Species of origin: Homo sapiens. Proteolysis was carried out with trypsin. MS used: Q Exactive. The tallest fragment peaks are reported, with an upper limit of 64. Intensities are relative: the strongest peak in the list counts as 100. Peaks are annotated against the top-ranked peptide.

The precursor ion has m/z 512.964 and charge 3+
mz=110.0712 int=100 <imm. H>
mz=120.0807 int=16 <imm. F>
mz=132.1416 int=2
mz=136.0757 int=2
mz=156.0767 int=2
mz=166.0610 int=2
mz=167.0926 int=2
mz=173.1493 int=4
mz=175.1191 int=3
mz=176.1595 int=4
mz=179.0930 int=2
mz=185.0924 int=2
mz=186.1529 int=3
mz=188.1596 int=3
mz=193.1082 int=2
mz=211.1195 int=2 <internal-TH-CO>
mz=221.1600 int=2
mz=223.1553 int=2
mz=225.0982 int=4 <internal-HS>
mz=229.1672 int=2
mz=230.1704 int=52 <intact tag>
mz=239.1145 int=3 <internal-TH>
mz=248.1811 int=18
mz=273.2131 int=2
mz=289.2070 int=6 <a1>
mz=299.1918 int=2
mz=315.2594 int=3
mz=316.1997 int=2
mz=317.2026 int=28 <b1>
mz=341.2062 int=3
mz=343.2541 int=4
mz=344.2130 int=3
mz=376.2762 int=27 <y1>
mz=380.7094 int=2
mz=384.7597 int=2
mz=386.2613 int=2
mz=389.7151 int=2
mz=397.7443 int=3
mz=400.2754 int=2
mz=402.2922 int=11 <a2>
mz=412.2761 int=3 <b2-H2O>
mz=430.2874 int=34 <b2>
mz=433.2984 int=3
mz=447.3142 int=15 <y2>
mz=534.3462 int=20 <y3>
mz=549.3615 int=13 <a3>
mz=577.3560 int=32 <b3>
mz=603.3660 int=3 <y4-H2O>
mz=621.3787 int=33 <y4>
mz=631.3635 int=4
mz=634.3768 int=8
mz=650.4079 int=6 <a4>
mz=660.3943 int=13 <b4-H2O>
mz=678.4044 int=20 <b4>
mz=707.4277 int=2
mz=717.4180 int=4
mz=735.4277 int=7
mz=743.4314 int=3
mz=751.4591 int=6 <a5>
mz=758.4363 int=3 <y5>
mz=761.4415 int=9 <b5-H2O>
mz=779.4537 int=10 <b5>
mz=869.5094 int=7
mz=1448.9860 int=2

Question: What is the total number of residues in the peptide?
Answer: It contains 10 residues.

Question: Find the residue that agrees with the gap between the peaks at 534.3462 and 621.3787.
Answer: The spacing of 87.0325 matches serine (S), whose residue mass is 87.0320.

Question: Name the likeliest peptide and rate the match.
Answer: {"(+229.16)-SLFTTHSSAK(+229.16)": "99%"}

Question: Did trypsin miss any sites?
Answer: No.